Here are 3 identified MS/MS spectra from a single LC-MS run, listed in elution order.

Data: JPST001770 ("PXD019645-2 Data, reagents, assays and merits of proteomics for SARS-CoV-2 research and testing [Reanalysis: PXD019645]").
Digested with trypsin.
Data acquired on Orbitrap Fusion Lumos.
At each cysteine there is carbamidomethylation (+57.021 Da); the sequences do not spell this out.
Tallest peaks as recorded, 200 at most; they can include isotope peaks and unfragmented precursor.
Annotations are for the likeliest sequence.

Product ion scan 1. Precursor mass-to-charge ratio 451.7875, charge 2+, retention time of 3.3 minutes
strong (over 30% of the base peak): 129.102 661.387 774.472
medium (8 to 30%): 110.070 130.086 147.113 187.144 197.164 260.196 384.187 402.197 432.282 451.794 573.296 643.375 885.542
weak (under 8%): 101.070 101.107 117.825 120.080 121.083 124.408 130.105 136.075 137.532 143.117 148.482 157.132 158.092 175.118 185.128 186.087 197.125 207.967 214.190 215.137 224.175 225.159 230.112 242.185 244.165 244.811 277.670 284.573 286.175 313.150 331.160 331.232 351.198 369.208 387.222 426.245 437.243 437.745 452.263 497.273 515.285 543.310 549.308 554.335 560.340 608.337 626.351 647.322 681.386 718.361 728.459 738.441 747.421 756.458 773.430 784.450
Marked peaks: 147.11 -> y_1 +K, 260.20 -> y_2 +L, 331.23 -> y_3 +A, 432.28 -> y_4 +T, 560.34 -> y_5 +Q, 661.39 -> y_6 +T, 774.47 -> y_7 +I, 242.19 -> b_2 +KI, 643.38 -> b_6, 756.46 -> b_7 +L, 129.10 -> y_1-H2O, 130.09 -> y_1-NH3, 543.31 -> y_5-NH3, 224.18 -> b_2-H2O, 225.16 -> b_2-NH3, 554.34 -> b_5-H2O, 277.67 -> b_5-H2O^2, 626.35 -> b_6-NH3, 738.44 -> b_7-H2O, 101.11 -> a_1, 214.19 -> a_2, 157.13 -> internal AL-CO, 185.13 -> internal AL, 187.14 -> internal IT-CO, 215.14 -> internal IT, 230.11 -> internal TQ, 286.18 -> internal TAL, 313.15 -> internal TQT-H2O, 331.16 -> internal TQT, 402.20 -> internal TQTA, 101.07 -> Q immonium, 130.11 -> y_1-H2O 13C
Matches:
* KITQTALK (secure)
Monoisotopic mass: 901.5597 Da; Backbone bonds with an ion: 7 of 7

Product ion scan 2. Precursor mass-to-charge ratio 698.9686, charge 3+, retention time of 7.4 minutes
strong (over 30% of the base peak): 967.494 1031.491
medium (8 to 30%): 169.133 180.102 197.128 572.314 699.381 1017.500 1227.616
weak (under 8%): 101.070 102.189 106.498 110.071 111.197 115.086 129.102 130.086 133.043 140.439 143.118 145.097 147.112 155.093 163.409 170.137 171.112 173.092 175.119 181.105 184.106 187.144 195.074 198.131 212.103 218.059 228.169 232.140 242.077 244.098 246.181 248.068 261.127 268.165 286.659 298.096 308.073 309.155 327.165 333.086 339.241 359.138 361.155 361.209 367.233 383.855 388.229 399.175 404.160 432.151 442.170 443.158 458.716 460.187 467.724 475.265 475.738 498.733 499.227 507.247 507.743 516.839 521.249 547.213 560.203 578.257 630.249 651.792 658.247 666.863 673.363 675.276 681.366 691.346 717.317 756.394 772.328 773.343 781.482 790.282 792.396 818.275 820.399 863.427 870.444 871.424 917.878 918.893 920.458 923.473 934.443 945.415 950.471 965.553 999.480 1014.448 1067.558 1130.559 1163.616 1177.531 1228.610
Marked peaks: 147.11 -> y_1 +K, 246.18 -> y_2 +V, 361.21 -> y_3 +D, 578.26 -> y_5 +GC, 691.35 -> y_6 +I, 792.40 -> y_7 +T, 863.43 -> y_8 +A, 920.46 -> y_9 +G, 1017.50 -> y_10 +P, 1177.53 -> y_11 +C, 917.88 -> y_16^2, 261.13 -> b_2 +LM[Oxidation], 129.10 -> y_1-H2O, 130.09 -> y_1-NH3, 228.17 -> y_2-H2O, 999.48 -> y_10-H2O, 197.13 -> b_2-CH4SO, 110.07 -> H immonium, 133.04 -> C(cam) immonium, 198.13 -> b_2-CH4SO 13C
Matches:
* LM[Oxidation]CSLCHCPGATIGCDVK (probable)
Monoisotopic mass: 2093.8825 Da; Backbone bonds with an ion: 11 of 17

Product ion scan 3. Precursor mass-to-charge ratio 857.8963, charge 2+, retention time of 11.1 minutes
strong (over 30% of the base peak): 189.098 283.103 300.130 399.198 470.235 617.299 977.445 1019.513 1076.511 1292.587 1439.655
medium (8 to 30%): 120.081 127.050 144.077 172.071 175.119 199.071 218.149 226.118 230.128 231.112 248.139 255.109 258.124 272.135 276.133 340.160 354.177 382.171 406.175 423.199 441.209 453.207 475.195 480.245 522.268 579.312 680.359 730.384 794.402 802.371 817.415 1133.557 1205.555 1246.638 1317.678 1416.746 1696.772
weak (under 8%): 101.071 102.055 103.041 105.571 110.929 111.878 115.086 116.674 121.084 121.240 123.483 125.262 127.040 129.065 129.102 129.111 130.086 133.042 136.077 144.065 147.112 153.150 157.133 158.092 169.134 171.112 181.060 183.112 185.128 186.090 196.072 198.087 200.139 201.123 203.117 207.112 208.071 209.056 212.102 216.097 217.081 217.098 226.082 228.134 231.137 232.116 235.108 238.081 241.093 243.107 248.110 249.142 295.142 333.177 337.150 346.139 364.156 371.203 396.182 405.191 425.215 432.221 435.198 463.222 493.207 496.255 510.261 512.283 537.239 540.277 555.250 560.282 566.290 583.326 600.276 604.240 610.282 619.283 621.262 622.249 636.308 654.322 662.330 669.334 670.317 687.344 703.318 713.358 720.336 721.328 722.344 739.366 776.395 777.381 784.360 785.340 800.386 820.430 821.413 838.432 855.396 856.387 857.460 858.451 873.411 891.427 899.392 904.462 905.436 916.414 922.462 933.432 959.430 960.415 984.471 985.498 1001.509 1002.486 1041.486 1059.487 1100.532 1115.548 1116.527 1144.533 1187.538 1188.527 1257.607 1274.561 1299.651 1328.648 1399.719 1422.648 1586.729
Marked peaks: 175.12 -> y_1 +R, 432.22 -> y_3 +QE, 560.28 -> y_4 +Q, 617.30 -> y_5 +G, 730.38 -> y_6 +L, 817.42 -> y_7 +S, 977.45 -> y_8 +C, 1076.51 -> y_9 +V, 1205.56 -> y_10 +E, 1292.59 -> y_11 +S, 1439.66 -> y_12 +F, 720.34 -> y_12^2, 1586.73 -> y_13 +F, 276.13 -> b_2 +QF, 423.20 -> b_3 +F, 158.09 -> y_1-NH3, 600.28 -> y_5-NH3, 713.36 -> y_6-NH3, 800.39 -> y_7-NH3, 959.43 -> y_8-H2O, 960.42 -> y_8-NH3, 1059.49 -> y_9-NH3, 1187.54 -> y_10-H2O, 258.12 -> b_2-H2O, 405.19 -> b_3-H2O, 406.18 -> b_3-NH3, 493.21 -> b_4-NH3, 621.26 -> b_5-H2O, 622.25 -> b_5-NH3, 101.07 -> a_1, 248.14 -> a_2, 102.06 -> E immonium, 120.08 -> F immonium, 133.04 -> C(cam) immonium, 121.08 -> F immonium 13C, 249.14 -> a_2 13C
Matches:
* QFFSEVCSLGQQER (secure)
Monoisotopic mass: 1713.7781 Da; Backbone bonds with an ion: 12 of 13